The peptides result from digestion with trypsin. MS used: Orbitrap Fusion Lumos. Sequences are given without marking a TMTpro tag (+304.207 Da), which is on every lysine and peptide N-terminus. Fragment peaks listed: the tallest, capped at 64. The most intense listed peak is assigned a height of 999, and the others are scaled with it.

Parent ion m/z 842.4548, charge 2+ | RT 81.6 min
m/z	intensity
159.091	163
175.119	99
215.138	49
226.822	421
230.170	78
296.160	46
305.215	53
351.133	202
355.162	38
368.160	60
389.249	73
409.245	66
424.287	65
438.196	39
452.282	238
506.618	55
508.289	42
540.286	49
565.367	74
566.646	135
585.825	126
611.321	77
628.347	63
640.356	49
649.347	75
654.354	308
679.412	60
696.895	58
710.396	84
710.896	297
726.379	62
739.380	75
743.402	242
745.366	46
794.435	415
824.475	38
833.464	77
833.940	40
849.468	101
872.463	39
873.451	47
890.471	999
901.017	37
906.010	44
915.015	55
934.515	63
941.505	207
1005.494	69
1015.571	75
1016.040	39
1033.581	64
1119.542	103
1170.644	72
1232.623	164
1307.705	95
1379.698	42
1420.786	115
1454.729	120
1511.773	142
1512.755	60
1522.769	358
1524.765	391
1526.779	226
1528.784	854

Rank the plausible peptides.
FLNDFPGAETIR, probability 0.99

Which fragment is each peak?
175.119  y1
305.215  cleaved tag
355.162  internal-PGAE
389.249  y3
424.287  a1
452.282  b1
565.367  b2
628.347  y6-H2O
679.412  b3
726.379  y7-NH3
743.402  y7
794.435  b4
833.940  precursor-NH3++
872.463  y8-H2O
873.451  y8-NH3
890.471  y8
941.505  b5
1005.494  y9
1119.542  y10
1232.623  y11

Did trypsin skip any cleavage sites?
No missed sites.

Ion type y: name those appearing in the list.
y1, y3, y7, y8, y9, y10 and y11.

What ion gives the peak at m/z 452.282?
You are looking at b1 at m/z 452.282, which corresponds to the first residue (F), charge 1+.

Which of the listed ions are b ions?
b1, b2, b3, b4 and b5.